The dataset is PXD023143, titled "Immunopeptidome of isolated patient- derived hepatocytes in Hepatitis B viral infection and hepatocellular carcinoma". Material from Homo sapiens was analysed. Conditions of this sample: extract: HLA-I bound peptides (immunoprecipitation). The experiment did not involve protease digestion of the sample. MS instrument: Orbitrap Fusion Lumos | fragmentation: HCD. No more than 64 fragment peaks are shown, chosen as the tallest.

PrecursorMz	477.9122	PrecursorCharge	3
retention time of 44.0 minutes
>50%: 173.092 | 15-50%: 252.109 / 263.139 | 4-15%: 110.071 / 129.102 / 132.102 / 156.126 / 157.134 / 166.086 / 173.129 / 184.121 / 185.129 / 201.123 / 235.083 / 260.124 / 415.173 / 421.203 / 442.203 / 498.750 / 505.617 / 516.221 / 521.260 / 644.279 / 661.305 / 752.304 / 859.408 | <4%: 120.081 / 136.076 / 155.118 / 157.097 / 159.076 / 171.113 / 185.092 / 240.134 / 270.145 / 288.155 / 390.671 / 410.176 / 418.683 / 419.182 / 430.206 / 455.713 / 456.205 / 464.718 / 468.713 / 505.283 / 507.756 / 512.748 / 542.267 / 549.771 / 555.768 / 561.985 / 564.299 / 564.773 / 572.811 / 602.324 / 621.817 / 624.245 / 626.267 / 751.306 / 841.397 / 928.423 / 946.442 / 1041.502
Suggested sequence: NHYTQKSLSLSPG, confident
Modifications: none | Molecular formula: C62H98N18O21 | Precursor error: -0.4 ppm | Intensity explained: 56% | Backbone bonds with an ion: 7 of 12 | Protein's organism: Homo sapiens | Observed mass: 1430.715 Da
Peak identities:
H immonium: 110.071
Y immonium: 136.076
int(SP-CO): 157.097
y2: 173.092
int(SL-CO): 173.129
int(SP): 185.092
int(SL): 201.123
b2-NH3: 235.083
b2: 252.109
y3: 260.124
int(SLS-H2O): 270.145
int(SLS): 288.155
b3: 415.173
b7-H2O 2+: 421.203
b7 2+: 430.206
b4: 516.221
b9-H2O 2+: 521.260
b5-H2O: 626.267
b5: 644.279
b7-H2O: 841.397
b7: 859.408